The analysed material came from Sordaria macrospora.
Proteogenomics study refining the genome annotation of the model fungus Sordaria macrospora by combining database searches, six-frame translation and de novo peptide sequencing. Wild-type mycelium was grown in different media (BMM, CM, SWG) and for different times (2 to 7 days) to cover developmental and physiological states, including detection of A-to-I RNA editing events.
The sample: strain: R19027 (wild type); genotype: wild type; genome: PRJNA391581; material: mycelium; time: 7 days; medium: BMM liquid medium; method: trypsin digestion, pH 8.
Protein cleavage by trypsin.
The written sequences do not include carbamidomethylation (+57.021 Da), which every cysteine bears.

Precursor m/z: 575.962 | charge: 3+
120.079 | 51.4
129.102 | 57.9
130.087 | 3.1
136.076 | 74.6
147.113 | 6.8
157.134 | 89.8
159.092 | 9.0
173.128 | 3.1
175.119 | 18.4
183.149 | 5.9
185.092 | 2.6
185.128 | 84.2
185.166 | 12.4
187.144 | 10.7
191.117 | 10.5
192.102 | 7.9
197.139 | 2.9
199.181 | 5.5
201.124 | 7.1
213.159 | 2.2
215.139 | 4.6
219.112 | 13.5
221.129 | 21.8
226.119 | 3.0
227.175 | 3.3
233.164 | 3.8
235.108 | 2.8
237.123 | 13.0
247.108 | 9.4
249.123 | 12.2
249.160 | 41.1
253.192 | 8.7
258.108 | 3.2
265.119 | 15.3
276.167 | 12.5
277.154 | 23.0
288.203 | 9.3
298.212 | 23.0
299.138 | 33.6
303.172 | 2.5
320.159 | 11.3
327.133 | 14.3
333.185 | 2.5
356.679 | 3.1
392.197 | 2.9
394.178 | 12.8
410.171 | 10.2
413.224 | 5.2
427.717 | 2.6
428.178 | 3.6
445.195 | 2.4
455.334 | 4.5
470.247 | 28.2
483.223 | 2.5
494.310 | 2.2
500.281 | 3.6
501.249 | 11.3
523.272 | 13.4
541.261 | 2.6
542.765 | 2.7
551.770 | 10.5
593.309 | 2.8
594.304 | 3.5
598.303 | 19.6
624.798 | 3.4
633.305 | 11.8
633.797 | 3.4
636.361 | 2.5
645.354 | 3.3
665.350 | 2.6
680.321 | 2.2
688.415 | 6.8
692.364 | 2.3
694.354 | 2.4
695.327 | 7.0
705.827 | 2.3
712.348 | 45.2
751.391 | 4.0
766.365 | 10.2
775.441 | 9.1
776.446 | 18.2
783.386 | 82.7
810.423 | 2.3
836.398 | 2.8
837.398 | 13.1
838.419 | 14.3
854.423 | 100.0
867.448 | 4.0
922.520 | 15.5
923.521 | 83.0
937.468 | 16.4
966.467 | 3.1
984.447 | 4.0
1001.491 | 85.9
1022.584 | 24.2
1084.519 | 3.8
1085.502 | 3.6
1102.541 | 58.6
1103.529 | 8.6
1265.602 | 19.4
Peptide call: ALLYYTFAANQGHTR
Match confidence: 99%
Calculated monoisotopic mass: 1724.8635 Da; Bond coverage: 13 of 14; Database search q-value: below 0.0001; From protein: Ubiquitin-protein ligase Sel1/Ubx2 (SMACR_05791, A0A8S8ZJQ2); Protein positions: 196-210; Protein's organism: Sordaria macrospora; Neutral mass: 1724.864 Da; Order not fixed by the main ion series: A1-L2
Marked peaks: 175.119 y1, 276.167 y2, 413.224 y3, 470.247 y4, 598.303 y5, 712.348 y6, 356.679 y6^2, 783.386 y7, 392.197 y7^2, 854.423 y8, 427.717 y8^2, 1001.491 y9, 501.249 y9^2, 1102.541 y10, 551.770 y10^2, 1265.602 y11, 633.305 y11^2, 185.128 b2, 298.212 b3, 695.327 y6-NH3, 766.365 y7-NH3, 837.398 y8-NH3, 1084.519 y10-H2O, 542.765 y10-H2O^2, 705.827 y12-H2O^2, 157.134 a2, 191.117 internal-FA-CO, 199.181 internal-LL-CO, 219.112 internal-FA, 221.129 internal-TF-CO, 227.175 internal-LL, 237.123 internal-YT-CO, 247.108 internal-YT-H2O, 249.123 internal-TF, 249.160 internal-LY-CO, 265.119 internal-YT, 277.154 internal-LY, 299.138 internal-YY-CO, 320.159 internal-TFA, 327.133 internal-YY, 410.171 internal-YYT-H2O, 428.178 internal-YYT, 483.223 internal-YTFA, 120.079 imm F, 136.076 imm Y